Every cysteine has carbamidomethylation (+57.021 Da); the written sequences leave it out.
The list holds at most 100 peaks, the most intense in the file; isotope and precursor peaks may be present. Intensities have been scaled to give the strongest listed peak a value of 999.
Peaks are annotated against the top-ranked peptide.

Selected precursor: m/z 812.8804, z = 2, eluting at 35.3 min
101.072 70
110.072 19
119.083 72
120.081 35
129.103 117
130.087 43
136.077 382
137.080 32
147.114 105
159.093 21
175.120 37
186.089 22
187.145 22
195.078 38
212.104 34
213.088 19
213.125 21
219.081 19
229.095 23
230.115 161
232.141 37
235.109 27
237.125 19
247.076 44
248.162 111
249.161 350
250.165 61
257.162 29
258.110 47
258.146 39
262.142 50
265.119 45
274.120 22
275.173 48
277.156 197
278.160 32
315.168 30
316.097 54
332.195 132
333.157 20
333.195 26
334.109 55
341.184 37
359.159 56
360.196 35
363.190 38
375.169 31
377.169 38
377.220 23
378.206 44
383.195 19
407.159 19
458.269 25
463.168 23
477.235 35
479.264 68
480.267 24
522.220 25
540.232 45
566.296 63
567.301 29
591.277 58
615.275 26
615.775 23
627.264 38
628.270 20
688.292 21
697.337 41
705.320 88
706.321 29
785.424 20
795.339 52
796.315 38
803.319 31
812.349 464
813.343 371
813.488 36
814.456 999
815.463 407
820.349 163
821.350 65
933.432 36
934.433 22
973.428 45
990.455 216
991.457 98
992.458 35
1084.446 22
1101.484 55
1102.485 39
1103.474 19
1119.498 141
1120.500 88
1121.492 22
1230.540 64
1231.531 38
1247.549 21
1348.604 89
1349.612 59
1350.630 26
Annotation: 147.114 (y1); 248.162 (y2); 363.190 (y3); 477.235 (y4); 591.277 (y5); 705.320 (y6); 820.349 (y7); 933.432 (y8); 990.455 (y9); 1119.498 (y10); 1247.549 (y11); 1348.604 (y12); 277.156 (b2); 378.206 (b3); 129.103 (y1-H2O); 130.087 (y1-NH3); 688.292 (y6-NH3); 803.319 (y7-NH3); 973.428 (y9-NH3); 1101.484 (y10-H2O); 1230.540 (y11-NH3); 615.275 (y11-H2O²⁺); 360.196 (b3-H2O); 249.161 (a2); 212.104 (internal TQ-H2O); 229.095 (internal NN); 230.115 (internal TQ); 237.125 (internal YT-CO); 258.110 (internal QE); 265.119 (internal YT); 359.159 (internal TQE); 522.220 (internal YTQE); 101.072 (imm Q); 136.077 (imm Y); 137.080 (imm Y iso1); 250.165 (a2 iso1); 278.160 (b2 iso1); 615.775 (y11-H2O²⁺ iso1); 706.321 (y6 iso1); 821.350 (y7 iso1); 934.433 (y8 iso1); 991.457 (y9 iso1); 992.458 (y9 iso2); 1102.485 (y10-H2O iso1); 1120.500 (y10 iso1); 1349.612 (y12 iso1)
Call: IYTQEGIDNNNDTK
Confidence: 99%
Other possibilities: none found
PTMs: none | Elemental formula: C67H105N19O28 | Calculated mass: 1623.7376 Da | Bond coverage: 12 of 13 | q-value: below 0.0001 | Order not shown by the fragments: I1-Y2

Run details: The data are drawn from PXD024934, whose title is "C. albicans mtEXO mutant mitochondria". The sample under study is from Candida albicans. The protease here was trypsin. How were the spectra acquired? On LTQ Orbitrap Elite, using HCD.